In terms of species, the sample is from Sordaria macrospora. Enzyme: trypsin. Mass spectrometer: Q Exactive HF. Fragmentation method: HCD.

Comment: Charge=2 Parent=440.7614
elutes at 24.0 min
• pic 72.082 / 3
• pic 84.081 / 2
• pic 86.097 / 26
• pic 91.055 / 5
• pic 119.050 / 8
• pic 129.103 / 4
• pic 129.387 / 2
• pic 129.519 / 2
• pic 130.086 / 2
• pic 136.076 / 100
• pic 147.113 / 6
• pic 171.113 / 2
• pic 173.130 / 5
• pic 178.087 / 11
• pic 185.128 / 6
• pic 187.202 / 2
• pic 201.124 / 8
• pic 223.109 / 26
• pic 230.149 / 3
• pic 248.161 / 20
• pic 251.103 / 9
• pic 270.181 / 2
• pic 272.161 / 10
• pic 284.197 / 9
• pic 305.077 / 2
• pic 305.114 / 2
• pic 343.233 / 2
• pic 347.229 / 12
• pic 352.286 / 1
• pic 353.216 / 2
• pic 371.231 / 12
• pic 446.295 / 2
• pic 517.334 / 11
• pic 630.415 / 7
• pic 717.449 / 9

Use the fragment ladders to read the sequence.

The precursor ion (m/z 440.7614, charge 2+) has a neutral mass of 879.508 Da.

With water plus a proton (19.018) as the starting point, the y ladder from the C-terminus reads:
y1 147.113: +128.095 = K
y2 248.161: +101.048 = T
y3 347.229: +99.068 = V
y4 446.295: +99.066 = V
y5 517.334: +71.039 = A
y6 630.415: +113.081 = L/I
y7 717.449: +87.034 = S
From the last y ion to the whole peptide (MH+): 163.07 = Y

For the matched peptide, YSIAVVTK, the calculated mass is 879.507 Da. The steps do not tell L from I, so the letters chosen there are not shown by the ladders.

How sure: secure
Peak labels: imm(V) 72.082, imm(K-NH3) 84.081, imm(L/I) 86.097, y1-H2O 129.103, y1-NH3 130.086, imm(Y) 136.076, y1 147.113, internal AV 171.113, internal SI-CO 173.130, internal IA 185.128, internal SI 201.124, a2 223.109, y2-H2O 230.149, y2 248.161, b2 251.103, internal AVV 270.181, internal SIA 272.161, internal IAV 284.197, y3 347.229, internal SIAV 371.231, y4 446.295, y5 517.334, y6 630.415, y7 717.449